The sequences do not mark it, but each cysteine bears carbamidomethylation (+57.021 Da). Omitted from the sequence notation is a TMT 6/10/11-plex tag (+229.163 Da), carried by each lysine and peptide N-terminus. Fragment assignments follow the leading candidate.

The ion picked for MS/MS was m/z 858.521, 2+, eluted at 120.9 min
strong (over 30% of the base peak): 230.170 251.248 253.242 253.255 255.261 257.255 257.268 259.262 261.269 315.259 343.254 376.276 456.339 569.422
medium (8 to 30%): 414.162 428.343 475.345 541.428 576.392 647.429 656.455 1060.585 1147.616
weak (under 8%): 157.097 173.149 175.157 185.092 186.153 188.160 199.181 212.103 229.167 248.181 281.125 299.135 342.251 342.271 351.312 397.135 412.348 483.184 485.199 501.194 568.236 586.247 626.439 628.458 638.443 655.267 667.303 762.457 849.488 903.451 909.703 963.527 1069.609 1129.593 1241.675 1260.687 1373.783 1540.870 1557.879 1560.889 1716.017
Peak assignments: 376.276 -> y1, 475.345 -> y2, 576.392 -> y3, 647.429 -> y4, 762.457 -> y5, 849.488 -> y6, 963.527 -> y7, 1060.585 -> y8, 1147.616 -> y9, 1373.783 -> y11, 343.254 -> b1, 456.339 -> b2, 569.422 -> b3, 656.455 -> b4, 1069.609 -> b8, 638.443 -> b4-H2O, 315.259 -> a1, 428.343 -> a2, 541.428 -> a3, 628.458 -> a4, 157.097 -> int. SP-CO, 185.092 -> int. SP, 212.103 -> int. PN, 281.125 -> int. SPN-H2O, 299.135 -> int. SPN, 414.162 -> int. PNSD, 485.199 -> int. PNSDA, 586.247 -> int. PNSDAT, 230.170 -> cleaved tag
Leading candidate: LLISPNSDATVK - confident
Formula: C71[13C]8H136N16[15N]2O23 | Backbone bonds with an ion: 11 of 11 | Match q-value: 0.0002 | Measured neutral mass: 1715.027 Da | Order not shown by the fragments: none

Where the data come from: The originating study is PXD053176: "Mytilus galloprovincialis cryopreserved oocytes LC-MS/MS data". Sample organism: Mytilus galloprovincialis. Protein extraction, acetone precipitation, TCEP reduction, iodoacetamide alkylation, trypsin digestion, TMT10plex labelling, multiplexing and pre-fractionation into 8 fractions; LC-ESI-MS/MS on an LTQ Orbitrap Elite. The sample: material: oocytes; multiplexed conditions: seawater control, DMSO 1.5 M, ethylene glycol 1.5 M, each cryoprotectant with flash freezing or monitored slow freezing; fraction: 6. Digestion was done with trypsin. Instrument | LTQ Orbitrap Elite.